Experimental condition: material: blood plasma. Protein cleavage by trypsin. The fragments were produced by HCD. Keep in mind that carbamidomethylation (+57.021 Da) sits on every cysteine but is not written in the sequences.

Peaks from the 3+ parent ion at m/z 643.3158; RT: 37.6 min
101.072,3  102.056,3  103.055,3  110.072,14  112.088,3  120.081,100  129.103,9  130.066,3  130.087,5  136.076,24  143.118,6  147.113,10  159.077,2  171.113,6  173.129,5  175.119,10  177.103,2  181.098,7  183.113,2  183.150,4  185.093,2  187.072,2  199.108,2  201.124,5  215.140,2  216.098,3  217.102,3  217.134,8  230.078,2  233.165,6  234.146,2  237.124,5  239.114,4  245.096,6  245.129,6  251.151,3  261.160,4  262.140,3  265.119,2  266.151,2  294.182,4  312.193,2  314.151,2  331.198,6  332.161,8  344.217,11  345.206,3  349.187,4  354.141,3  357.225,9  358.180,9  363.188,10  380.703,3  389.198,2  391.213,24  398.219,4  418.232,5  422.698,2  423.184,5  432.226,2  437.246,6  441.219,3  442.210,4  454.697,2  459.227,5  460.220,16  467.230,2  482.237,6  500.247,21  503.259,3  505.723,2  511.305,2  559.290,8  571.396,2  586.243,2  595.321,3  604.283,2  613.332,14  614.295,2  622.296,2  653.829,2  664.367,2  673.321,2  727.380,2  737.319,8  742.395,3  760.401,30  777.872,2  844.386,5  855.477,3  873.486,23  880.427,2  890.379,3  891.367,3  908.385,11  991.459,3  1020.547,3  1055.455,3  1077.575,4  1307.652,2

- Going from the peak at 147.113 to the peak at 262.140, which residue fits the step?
  Delta = 115.027; match: aspartate (D) (residue mass 115.027).

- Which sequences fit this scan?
  M[Oxidation]PITYDNGFLFIHTDK
Certainty: 99%
Next best: none

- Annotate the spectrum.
  immonium H: 110.072
immonium F: 120.081
y1-H2O: 129.103
y1-NH3: 130.087
immonium Y: 136.076
y1: 147.113
b2-CH4SO: 181.098
int(IT): 215.140
a2: 217.102
int(DN): 230.078
int(FL-CO): 233.165
int(TY-CO): 237.124
int(HT): 239.114
b2: 245.096
int(IH): 251.151
int(FL): 261.160
y2: 262.140
int(TY): 265.119
b3-CH4SO: 294.182
int(PIT): 312.193
int(HTD): 354.141
b3: 358.180
y3: 363.188
y6(2+): 380.703
int(FIH): 398.219
int(NGFL): 432.226
y7(2+): 437.246
b4-H2O: 441.219
b4: 459.227
int(IHTD): 467.230
y4-H2O: 482.237
y4: 500.247
int(LFIH): 511.305
y5-H2O: 595.321
b5-H2O: 604.283
y5: 613.332
b5: 622.296
y11(2+): 653.829
b6-CH4SO: 673.321
b6: 737.319
y6-H2O: 742.395
y6: 760.401
b8-CH4SO: 844.386
y7-H2O: 855.477
y7: 873.486
b8-H2O: 890.379
b8: 908.385
b9-CH4SO: 991.459
y8: 1020.547
b9: 1055.455
y9: 1077.575

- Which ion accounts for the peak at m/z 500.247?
  m/z 500.247 is assigned as y4, that is, the last 4 residues (HTDK), charge 1+.

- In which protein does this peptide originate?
  Complement C5 (C5, P01031), residues 117 to 132.

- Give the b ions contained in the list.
  b2, b3, b4, b5, b6, b8 and b9.

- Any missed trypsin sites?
  No, none.